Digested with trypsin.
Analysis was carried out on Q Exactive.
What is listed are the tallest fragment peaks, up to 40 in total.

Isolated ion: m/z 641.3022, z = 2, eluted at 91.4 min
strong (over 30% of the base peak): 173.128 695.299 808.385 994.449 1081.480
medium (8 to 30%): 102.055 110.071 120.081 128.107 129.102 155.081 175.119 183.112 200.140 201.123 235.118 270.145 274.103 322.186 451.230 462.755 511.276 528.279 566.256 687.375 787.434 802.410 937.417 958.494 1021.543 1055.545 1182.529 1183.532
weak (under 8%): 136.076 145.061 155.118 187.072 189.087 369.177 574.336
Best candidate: VTSGELEDEFR (high, 99%)
Modifications: none
Elemental formula: C54H84N14O22
Theoretical neutral mass: 1280.5885 Da
Mass error: +1.1 ppm
Explained intensity: 69%
Bond coverage: 10 of 10
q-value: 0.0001
Order not fixed by the main ion series: none
Ions assigned: 102.055 = imm E, 120.081 = imm F, 145.061 = int(SG), 173.128 = a2, 175.119 = y1, 183.112 = b2-H2O, 187.072 = int(GE), 189.087 = int(TS), 201.123 = b2, 270.145 = b3-H2O, 274.103 = int(SGE), 322.186 = y2, 451.230 = y3, 566.256 = y4, 695.299 = y5, 808.385 = y6, 937.417 = y7, 994.449 = y8, 1081.480 = y9, 1182.529 = y10, 1183.532 = y10 iso1
Looks chimeric with: NLPGVDVANVER (2+, m/z 641.84): 687.375 = y6, 802.410 = y7, 958.494 = y9, 1055.545 = y10